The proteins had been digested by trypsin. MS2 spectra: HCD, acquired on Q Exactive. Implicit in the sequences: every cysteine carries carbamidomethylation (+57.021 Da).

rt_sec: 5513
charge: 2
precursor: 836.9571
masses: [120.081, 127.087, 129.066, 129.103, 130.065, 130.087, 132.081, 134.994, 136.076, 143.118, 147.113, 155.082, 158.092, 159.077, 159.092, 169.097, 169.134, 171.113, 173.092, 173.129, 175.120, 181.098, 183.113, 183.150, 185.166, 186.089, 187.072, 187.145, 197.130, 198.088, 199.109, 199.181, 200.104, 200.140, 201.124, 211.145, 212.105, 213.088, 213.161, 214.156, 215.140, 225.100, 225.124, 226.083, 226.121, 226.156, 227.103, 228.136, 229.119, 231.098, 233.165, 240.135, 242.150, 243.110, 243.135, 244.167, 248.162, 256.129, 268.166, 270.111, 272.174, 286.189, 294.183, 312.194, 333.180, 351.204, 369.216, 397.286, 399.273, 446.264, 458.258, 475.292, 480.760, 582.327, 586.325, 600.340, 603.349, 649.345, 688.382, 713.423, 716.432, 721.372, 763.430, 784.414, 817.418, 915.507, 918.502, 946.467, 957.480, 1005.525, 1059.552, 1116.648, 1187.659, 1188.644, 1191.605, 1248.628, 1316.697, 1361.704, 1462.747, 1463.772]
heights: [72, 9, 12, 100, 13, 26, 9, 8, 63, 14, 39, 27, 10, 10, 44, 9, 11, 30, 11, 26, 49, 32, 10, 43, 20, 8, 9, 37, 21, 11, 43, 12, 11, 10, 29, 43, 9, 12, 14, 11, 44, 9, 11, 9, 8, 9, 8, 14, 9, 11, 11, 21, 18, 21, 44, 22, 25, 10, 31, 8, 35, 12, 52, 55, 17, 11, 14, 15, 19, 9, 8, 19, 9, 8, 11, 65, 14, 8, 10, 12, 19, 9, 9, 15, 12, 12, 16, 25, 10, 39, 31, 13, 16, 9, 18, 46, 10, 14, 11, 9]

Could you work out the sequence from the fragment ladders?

The precursor at m/z 836.9571, charge 2+, has a neutral mass of 1671.900 Da.

y series, reading in from the C-terminus, initial value water plus a proton (19.018):
y1 147.113: +128.095 = K
y2 248.162: +101.049 = T
y4 475.292: +227.130 = possibly A + R, or L/I + N, or Q + V
y5 603.349: +128.057 = Q
y6 716.432: +113.083 = L/I
y8 918.502: +202.070 = possibly A + M, or D + S
y9 1005.525: +87.023 = S
y10 1191.605: +186.080 = W
y11 1248.628: +57.023 = G
y12 1361.704: +113.076 = L/I
From: last y ion; to: whole peptide (MH+); difference: 311.20 = an open gap

In the b series, reading runs from the N-terminus and begins at a proton (1.007):
b2 211.145: +210.138 = possibly L/I + P
b3 312.194: +101.049 = T
b(n) 957.480: +645.286 = an open gap

Sequence with mass gaps: (210.138 Da)TLGWS(202.070 Da)LQ(227.130 Da)TK. L stands for leucine or isoleucine, which have the same mass.

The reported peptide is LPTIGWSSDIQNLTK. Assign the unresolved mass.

210.138 = LP (calculated 210.137)
202.070 = SD (calculated 202.059)
227.130 = NL (calculated 227.127)
Its calculated mass is 1671.883 Da, and the precursor gives 1671.900.

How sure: very high
Marked peaks: 147.113 y1; 248.162 y2; 475.292 y4; 603.349 y5; 716.432 y6; 918.502 y8; 1005.525 y9; 1191.605 y10; 1248.628 y11; 1361.704 y12; 211.145 b2; 312.194 b3; 957.480 b9; 129.103 y1-H2O; 130.087 y1-NH3; 458.258 y4-NH3; 586.325 y5-NH3; 294.183 b3-H2O; 183.150 a2; 369.216 PTIG internal; 159.092 W immonium
Likely co-fragmented peptide: LQGHVNINTATEAQLAMLPGIGEK (3+), giving 242.150 b2; 333.180 y3; 446.264 y4; 600.340 y6; 649.345 b6; 713.423 y7; 915.507 y9